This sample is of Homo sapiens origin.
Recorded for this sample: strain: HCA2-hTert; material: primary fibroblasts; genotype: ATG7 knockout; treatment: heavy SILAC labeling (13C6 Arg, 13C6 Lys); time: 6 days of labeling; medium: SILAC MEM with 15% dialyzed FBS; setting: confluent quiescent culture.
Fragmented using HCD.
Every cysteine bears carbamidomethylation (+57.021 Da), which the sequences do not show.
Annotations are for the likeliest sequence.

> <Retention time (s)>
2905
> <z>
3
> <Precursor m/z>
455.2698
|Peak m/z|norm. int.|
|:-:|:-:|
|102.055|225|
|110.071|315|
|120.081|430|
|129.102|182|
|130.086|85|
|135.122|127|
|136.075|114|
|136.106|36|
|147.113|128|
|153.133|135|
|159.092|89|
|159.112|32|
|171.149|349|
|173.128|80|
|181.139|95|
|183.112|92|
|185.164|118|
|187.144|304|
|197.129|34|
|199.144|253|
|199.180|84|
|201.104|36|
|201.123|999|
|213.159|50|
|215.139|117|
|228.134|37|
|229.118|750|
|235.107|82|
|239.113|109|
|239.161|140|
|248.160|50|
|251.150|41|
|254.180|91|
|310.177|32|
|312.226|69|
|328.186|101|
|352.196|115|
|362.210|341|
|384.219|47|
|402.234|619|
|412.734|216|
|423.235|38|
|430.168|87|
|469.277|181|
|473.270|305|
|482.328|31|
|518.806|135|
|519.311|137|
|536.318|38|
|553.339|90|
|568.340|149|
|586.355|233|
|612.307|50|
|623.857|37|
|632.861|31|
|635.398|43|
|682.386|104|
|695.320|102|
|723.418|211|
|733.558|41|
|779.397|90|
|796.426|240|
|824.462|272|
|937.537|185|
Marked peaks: 147.113: y1 | 248.160: y2 | 402.234: y4 | 473.270: y5 | 586.355: y6 | 723.418: y7 | 362.210: y7++ | 824.462: y8 | 412.734: y8++ | 937.537: y9 | 469.277: y9++ | 518.806: y10++ | 568.340: y11++ | 632.861: y12++ | 229.118: b2 | 328.186: b3 | 129.102: y1-H2O | 130.086: y1-NH3 | 384.219: y4-H2O | 228.134: y5-H2O++ | 623.857: y12-H2O++ | 310.177: b3-H2O | 201.123: a2 | 171.149: internal-VV-CO | 185.164: internal-VI-CO | 187.144: internal-IT-CO | 197.129: internal-IT-H2O | 199.144: internal-VV | 213.159: internal-VI | 215.139: internal-IT | 239.113: internal-TH | 251.150: internal-HL | 312.226: internal-VVI | 352.196: internal-ITH | 423.235: internal-THLA | 102.055: imm E | 110.071: imm H | 519.311: y10++ 13C
What it could be:
1. VEVVITHLAPGTK: 99%
Calculated monoisotopic mass: 1362.7871 Da
Explained intensity: 75%
Protein: Calcium-regulated heat-stable protein 1 (CARHSP1, Q9Y2V2)
Neutral mass: 1362.788 Da
Residues whose order the peaks leave open: P10-G11